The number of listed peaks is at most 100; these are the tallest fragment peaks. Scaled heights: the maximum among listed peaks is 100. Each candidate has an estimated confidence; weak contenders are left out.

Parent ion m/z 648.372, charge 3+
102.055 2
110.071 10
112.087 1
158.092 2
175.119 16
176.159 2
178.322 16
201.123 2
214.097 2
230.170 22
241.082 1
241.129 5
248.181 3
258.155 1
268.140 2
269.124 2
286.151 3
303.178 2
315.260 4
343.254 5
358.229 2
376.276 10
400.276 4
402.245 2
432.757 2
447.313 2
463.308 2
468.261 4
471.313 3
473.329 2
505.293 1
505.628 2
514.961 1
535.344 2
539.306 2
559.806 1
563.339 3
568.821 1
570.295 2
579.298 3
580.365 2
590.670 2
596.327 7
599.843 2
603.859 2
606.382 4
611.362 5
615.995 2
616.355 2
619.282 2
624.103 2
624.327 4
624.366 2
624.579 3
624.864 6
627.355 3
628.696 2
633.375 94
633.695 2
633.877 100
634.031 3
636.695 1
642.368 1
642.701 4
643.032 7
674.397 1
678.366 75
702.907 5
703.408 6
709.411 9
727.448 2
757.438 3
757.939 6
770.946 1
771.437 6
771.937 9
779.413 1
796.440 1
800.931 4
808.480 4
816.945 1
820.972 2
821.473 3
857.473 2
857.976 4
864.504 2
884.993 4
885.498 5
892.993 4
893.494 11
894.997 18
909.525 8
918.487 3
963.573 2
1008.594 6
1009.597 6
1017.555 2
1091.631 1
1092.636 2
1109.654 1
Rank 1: (+229.16)-LGYDTRVTVLGHVQR
Probability: 99%
Calculated mass: 1942.0951 Da
Matched intensity: 73%
Cleavages seen: 14 of 14
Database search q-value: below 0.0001
Taxon: Mus musculus
Observed mass: 1942.094 Da
Order taken from the database: none
Peak assignments: [(110.07, "immonium H"), (112.09, "immonium R-17"), (158.09, "y1-17"), (175.12, "y1"), (201.12, "int. VT"), (230.17, "whole tag"), (258.16, "int. TR"), (286.15, "y2-17"), (303.18, "y2"), (315.26, "a1"), (343.25, "b1"), (400.28, "b2"), (402.25, "y3"), (468.26, "b6^2"), (535.34, "a3"), (539.31, "y4"), (559.81, "b8-17^2"), (563.34, "b3"), (579.30, "y5-17"), (596.33, "y5"), (624.37, "y11-18^2"), (624.86, "y11-17^2"), (633.38, "y11^2"), (633.88, "y11^2+i"), (642.37, "p-18^3"), (642.70, "p-17^3"), (643.03, "p-17^3+i"), (674.40, "b10^2"), (678.37, "b4"), (702.91, "b11^2"), (703.41, "b11^2+i"), (709.41, "y6"), (771.44, "b12^2"), (771.94, "b12^2+i"), (779.41, "b5"), (800.93, "y14^2"), (808.48, "y7"), (820.97, "b13^2"), (821.47, "b13^2+i"), (884.99, "b14^2"), (885.50, "b14^2+i"), (909.53, "y8"), (918.49, "b6-17"), (1008.59, "y9"), (1009.60, "y9+i"), (1017.56, "b7-17")]

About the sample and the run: Species of origin: Mus musculus. Sample conditions: strain: C57BL/6J; material: quadriceps muscle; extract: TiO2 phosphopeptide enrichment (acetyl-lysine flow-through); sex: female; mixed groups: young, aged, aged + Corylin, pooled reference. Cleavage enzyme: trypsin. Measurements were performed with Orbitrap Fusion Lumos as the instrument.